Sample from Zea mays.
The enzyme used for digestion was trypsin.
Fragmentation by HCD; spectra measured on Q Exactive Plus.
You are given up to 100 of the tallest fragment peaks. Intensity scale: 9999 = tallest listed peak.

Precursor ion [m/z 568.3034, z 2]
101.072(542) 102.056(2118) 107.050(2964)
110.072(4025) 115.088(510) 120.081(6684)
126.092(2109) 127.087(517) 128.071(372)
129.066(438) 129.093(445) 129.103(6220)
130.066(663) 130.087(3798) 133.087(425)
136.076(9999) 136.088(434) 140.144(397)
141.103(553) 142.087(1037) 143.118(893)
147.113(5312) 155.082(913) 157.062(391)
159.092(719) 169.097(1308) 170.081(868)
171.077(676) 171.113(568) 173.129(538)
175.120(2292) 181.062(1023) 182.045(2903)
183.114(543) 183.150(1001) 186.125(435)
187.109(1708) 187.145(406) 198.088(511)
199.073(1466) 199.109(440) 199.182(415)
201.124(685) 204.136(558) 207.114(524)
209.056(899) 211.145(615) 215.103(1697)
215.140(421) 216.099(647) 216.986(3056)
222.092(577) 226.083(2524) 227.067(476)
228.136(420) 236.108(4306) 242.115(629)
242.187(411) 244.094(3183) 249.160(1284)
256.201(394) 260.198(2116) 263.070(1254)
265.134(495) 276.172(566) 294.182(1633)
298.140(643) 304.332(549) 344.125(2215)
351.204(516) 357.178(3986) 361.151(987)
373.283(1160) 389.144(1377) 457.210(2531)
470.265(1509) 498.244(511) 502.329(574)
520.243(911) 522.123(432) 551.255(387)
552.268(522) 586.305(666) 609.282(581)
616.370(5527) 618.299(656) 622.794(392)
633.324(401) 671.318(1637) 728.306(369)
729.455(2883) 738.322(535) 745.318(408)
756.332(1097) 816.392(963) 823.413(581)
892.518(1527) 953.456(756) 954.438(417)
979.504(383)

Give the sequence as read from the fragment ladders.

Precursor m/z 568.3034, charge 2+, neutral mass 1134.592 Da.

From a start of water plus a proton (19.018), the y ions read from the C-terminal end:
y1 147.113: +128.095 = K
y2 260.198: +113.085 = L/I
y3 373.283: +113.085 = L/I
y4 502.329: +129.046 = E
y5 616.370: +114.041 = N
y6 729.455: +113.085 = L/I
y7 892.518: +163.063 = Y
Step from the final y ion to the whole peptide (MH+): 243.08 = perhaps D + Q, or E + N, or G + W (order unknown)

b-ion ladder, read starting at the N-terminus, from a single proton (1.007):
b2 244.094: +243.087 = perhaps D + Q, or E + N, or G + W (order unknown)
b4 520.243: +276.149 = perhaps L/I + Y (order unknown)

So far the sequence reads [243.087]YLNELLK, with masses in place of the unread parts. Leu and Ile weigh the same, so both are written L.

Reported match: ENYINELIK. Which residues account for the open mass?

Gap 243.087 -> EN (243.086)
Total: 1134.592 Da calculated, 1134.592 Da from the precursor.

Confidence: 0.99
Annotated peaks: 102.06 is a(1); 129.10 is y(1)-H2O; 130.09 is y(1)-NH3; 136.08 is Imm-Y; 147.11 is y(1); 216.10 is a(2); 226.08 is b(2)-H2O; 227.07 is b(2)-NH3; 242.19 is y(2)-H2O; 244.09 is b(2); 260.20 is y(2); 357.18 is internal INE; 373.28 is y(3); 389.14 is b(3)-H2O; 470.27 is internal INEL; 502.33 is y(4); 520.24 is b(4); 616.37 is y(5); 729.46 is y(6); 745.32 is b(6)-H2O; 892.52 is y(7)